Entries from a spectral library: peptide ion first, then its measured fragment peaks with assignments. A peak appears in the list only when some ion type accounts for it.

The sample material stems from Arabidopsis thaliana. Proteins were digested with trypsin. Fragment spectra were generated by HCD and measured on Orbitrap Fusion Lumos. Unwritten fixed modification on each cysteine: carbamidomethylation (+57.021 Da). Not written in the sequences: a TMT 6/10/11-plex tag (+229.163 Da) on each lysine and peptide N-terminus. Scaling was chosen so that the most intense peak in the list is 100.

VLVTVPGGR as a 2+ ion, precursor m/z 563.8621
112.09	6	immonium R-NH3
155.08	5	int(PG)
158.09	6	y1-NH3
175.12	31	y1
212.10	6	int(PGG)
215.11	7	y2-NH3
230.17	84	cleaved tag
272.14	4	y3-NH3
289.16	3	y3
301.24	35	a1
329.24	72	b1
369.19	69	y4-NH3
386.22	38	y4
414.33	4	a2
442.32	47	b2
485.28	11	y5
513.40	6	a3
541.39	30	b3
554.86	6	precursor-H2O²⁺
569.31	3	y6-NH3
586.33	35	y6
624.43	25	b4-H2O
642.44	61	b4
685.40	46	y7
713.51	7	a5
723.50	29	b5-H2O
741.51	44	b5
798.49	100	y8
Chance of being right: 99%

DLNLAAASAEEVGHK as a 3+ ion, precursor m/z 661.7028
110.07	11	immonium H
159.08	6	int(AS)
195.09	5	int(GH)
201.09	7	int(AE)
230.17	32	cleaved tag
257.17	29	y2²⁺
259.09	7	int(EE)
285.68	30	y3²⁺
288.12	6	int(SAE)
335.22	17	y4²⁺
345.20	5	b1
376.28	70	y1
390.73	9	y5-H2O²⁺
455.25	5	y6-H2O²⁺
458.28	5	b2
499.78	7	y7²⁺
513.34	40	y2
543.30	5	y8²⁺
570.36	100	y3
572.33	41	b3
578.81	4	y9²⁺
655.70	7	precursor-H2O³⁺
657.42	8	a4
669.43	32	y4
685.41	50	b4
756.45	61	b5
780.46	7	y5-H2O
798.47	23	y5
827.48	46	b6
898.52	38	b7
927.51	20	y6
967.54	10	b8-H2O
980.55	4	y7-H2O
985.55	17	b8
998.55	11	y7
1038.58	7	b9-H2O
1056.59	9	b9
1085.58	13	y8
1156.62	6	y9
1185.63	17	b10
1227.66	5	y10
1314.67	15	b11
1470.76	5	b13
Chance of being right: 99%

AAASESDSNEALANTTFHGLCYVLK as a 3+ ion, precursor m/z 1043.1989
110.07	23	immonium H
195.09	7	int(HG)
216.10	5	int(NT)
230.17	34	cleaved tag
244.09	7	int(NE)
273.21	7	a1
285.13	5	int(FH)
301.21	18	b1
372.24	15	b2
376.28	44	y1
443.28	25	b3
489.36	42	y2
530.31	14	b4
588.43	22	y3
609.85	31	y8²⁺
659.36	30	b5
746.39	14	b6
751.49	26	y4
784.43	7	y11²⁺
841.45	6	y12²⁺
861.42	43	b7
876.97	5	y13²⁺
911.52	40	y5
930.44	7	b8-H2O
948.45	19	b8
1023.98	6	b18²⁺
1024.61	25	y6
1034.50	6	a9
1037.53	10	precursor-NH3³⁺
1052.49	12	b19²⁺
1062.49	24	b9
1081.63	100	y7
1163.54	8	a10
1189.05	6	b21²⁺
1191.53	35	b10
1218.69	37	y8
1261.57	6	b22-H2O²⁺
1262.57	50	b11
1270.58	5	b22²⁺
1320.11	5	b23²⁺
1365.76	13	y9
1375.65	31	b12
1446.69	18	b13
1466.81	10	y10
1560.73	7	b14
1567.85	6	y11
1681.89	6	y12
1752.94	6	y13
Chance of being right: 99%

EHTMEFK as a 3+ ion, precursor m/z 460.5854
110.07	25	immonium H
120.08	15	immonium F
205.10	10	int(TM-CO)
230.17	48	cleaved tag
233.10	8	int(TM)
248.64	56	b2²⁺
261.09	4	int(ME)
262.18	5	y2²⁺
290.16	57	b3-H2O²⁺
299.16	71	b3²⁺
331.22	14	a1
355.68	4	b4-H2O²⁺
359.21	58	b1
364.68	7	b4²⁺
376.28	87	y1
420.20	8	b5-H2O²⁺
429.21	6	b5²⁺
454.58	7	precursor-H2O³⁺
454.92	7	precursor-H2O³⁺ isotope
468.28	19	a2
496.27	91	b2
523.34	100	y2
569.33	6	a3
579.31	18	b3-H2O
597.32	29	b3
634.38	29	y3-H2O
652.39	80	y3
728.36	6	b4
783.43	28	y4
857.40	5	b5
884.47	3	y5
Chance of being right: 99%